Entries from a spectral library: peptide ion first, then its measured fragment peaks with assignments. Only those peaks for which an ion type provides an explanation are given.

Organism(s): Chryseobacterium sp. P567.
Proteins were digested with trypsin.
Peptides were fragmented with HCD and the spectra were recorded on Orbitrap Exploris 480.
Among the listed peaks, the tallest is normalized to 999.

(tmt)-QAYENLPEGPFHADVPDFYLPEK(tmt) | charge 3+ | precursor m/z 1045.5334
110.071 382 Imm-H
120.081 68 Imm-F
136.076 53 Imm-Y
209.103 50 internal HA
227.103 30 internal PE
230.170 254 tag ion
284.124 68 internal PEG
324.130 104 internal HAD
330.235 48 a1
358.229 129 b1
360.156 34 internal PDF
376.276 209 y1
423.199 55 internal HADV
429.266 97 b2
505.318 43 y2
523.219 32 internal PDFY
528.246 32 internal PEGPF
568.250 53 internal PFHAD
592.330 90 b3
602.371 999 y3
665.306 38 internal PEGPFH
715.455 204 y4
721.372 148 b4
806.900 166 b12++
835.412 323 b5
842.418 91 b13++
878.517 69 y5
890.921 39 b14-H2O++
891.423 53 b14-NH3++
899.933 587 b14++
920.502 107 a6
948.498 537 b6
1025.587 155 y6
1055.511 53 b17++
1094.051 42 y17++
1174.594 150 b8
1210.577 30 b19++
1231.614 132 b9
1237.666 426 y8
1336.733 54 y9
1451.764 53 y10
1475.736 115 b11
1522.789 50 y11
Probability correct: 99%